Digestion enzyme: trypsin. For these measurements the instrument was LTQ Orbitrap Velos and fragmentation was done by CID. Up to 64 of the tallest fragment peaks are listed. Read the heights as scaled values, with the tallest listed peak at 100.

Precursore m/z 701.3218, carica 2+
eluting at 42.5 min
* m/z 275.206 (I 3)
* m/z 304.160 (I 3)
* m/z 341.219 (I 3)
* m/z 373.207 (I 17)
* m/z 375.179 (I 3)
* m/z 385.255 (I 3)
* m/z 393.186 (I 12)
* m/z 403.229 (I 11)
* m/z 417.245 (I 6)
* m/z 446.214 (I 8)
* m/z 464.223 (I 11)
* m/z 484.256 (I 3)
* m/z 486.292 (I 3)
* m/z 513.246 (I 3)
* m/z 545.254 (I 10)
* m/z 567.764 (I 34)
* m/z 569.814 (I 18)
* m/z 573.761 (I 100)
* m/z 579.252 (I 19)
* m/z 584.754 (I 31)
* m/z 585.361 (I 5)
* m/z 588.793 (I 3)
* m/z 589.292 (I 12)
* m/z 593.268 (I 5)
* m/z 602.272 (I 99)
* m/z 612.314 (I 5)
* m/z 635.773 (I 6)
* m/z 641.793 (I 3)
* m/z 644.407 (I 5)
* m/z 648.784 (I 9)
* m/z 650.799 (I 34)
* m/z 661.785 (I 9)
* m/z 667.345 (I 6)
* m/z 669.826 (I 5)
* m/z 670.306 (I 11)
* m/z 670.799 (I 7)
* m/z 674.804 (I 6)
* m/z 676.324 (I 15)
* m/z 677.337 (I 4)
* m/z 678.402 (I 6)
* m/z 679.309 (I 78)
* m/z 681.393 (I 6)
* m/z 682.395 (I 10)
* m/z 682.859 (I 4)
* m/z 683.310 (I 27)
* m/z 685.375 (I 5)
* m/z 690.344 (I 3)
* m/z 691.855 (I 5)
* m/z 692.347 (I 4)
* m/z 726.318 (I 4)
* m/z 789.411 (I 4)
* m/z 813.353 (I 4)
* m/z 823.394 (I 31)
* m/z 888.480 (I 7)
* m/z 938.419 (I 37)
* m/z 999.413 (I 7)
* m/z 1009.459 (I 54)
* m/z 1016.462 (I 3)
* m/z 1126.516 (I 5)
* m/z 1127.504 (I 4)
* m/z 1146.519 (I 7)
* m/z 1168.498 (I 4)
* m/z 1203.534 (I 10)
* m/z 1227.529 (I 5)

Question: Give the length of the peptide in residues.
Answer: A total of 13 residues.

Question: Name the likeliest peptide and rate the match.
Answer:
  TPGHADFSGEVER (99%)

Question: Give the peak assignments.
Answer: y2 at 304.160; b4-18 at 375.179; b4 at 393.186; y3 at 403.229; b5-18 at 446.214; b5 at 464.223; y10^2 at 573.761; b6 at 579.252; y5 at 589.292; y11-18^2 at 593.268; y11^2 at 602.272; y12-18^2 at 641.793; y12^2 at 650.799; y6 at 676.324; b7 at 726.318; b8 at 813.353; y7 at 823.394; y8 at 938.419; b10 at 999.413; y9 at 1009.459; y10 at 1146.519; y11 at 1203.534; b12 at 1227.529

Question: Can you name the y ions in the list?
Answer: y2, y3, y5, y6, y7, y8, y9, y10, y11 and y12.

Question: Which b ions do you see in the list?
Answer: b4, b5, b6, b7, b8, b10 and b12.

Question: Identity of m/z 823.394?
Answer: You are looking at y7 at m/z 823.394, which corresponds to the last 7 residues (FSGEVER), charge 1+.